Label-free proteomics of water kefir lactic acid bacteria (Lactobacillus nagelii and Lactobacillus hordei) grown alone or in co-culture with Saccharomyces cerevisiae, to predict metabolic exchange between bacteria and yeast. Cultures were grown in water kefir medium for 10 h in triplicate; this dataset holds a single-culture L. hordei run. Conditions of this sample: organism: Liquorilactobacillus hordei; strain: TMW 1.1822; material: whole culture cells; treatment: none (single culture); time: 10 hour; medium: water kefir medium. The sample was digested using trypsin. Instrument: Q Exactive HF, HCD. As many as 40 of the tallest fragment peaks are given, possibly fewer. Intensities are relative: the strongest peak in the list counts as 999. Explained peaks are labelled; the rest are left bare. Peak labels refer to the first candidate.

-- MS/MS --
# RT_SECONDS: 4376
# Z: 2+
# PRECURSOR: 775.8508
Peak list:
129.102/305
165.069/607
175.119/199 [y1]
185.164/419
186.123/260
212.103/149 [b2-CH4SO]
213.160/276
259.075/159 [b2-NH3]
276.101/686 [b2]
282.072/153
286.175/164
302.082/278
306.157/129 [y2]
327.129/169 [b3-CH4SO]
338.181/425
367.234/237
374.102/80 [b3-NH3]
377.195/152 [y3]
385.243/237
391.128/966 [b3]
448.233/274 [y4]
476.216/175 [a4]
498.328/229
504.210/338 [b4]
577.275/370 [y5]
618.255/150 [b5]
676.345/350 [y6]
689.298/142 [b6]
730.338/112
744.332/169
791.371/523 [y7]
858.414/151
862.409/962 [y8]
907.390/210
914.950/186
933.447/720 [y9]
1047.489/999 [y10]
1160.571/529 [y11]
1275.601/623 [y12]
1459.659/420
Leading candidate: M(+15.99)QDLNAADVEAAMR - high
Modifications: oxidation on M1
Bond coverage: 12 of 13
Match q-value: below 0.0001
Precursor neutral mass: 1549.687 Da
Residues whose order the peaks leave open: M1-Q2
Probably mixed in: VITAIIAGKPQNNVYYQDYR/3 at m/z 776.08, with b2 213.160, y2 338.181, b4 385.243, b5 498.328, y5 744.332, y6 907.390, y11 1459.659